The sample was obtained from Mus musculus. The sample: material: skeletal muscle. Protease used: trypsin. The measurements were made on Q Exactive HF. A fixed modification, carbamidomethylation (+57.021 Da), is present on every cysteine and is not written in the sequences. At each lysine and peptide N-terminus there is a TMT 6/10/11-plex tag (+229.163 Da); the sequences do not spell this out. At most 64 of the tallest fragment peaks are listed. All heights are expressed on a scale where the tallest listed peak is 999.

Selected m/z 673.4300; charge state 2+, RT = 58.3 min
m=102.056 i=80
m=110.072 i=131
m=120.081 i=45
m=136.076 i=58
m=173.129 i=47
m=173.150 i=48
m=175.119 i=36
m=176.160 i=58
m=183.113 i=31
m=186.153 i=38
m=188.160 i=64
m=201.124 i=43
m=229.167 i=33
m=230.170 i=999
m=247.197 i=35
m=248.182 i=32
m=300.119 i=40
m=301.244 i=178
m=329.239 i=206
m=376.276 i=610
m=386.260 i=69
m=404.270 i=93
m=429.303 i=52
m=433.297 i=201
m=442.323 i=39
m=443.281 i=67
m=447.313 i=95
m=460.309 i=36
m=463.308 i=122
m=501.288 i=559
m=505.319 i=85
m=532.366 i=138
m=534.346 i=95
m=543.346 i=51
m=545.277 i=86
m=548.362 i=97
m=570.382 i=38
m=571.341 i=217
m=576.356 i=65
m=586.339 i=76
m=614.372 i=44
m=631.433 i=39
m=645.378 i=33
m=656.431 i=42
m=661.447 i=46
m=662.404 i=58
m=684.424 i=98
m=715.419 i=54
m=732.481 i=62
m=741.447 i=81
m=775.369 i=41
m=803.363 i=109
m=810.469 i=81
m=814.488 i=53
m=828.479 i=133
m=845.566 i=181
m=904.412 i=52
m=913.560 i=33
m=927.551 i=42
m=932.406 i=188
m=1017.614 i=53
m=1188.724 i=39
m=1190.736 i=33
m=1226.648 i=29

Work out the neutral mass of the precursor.
1344.845 Da [(m/z − 1.00728) × 2].

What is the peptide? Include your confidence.
#1 VGN[Deamidated]LTVVGK (high, 99%)

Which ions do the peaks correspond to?
230.17: cleaved tag, 301.24: a1, 329.24: b1, 376.28: y1, 386.26: b2, 433.30: y2, 501.29: b3, 532.37: y3, 614.37: b4, 631.43: y4, 715.42: b5, 732.48: y5, 814.49: b6, 845.57: y6, 913.56: b7, 1017.61: y8

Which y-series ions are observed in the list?
y1, y2, y3, y4, y5, y6 and y8.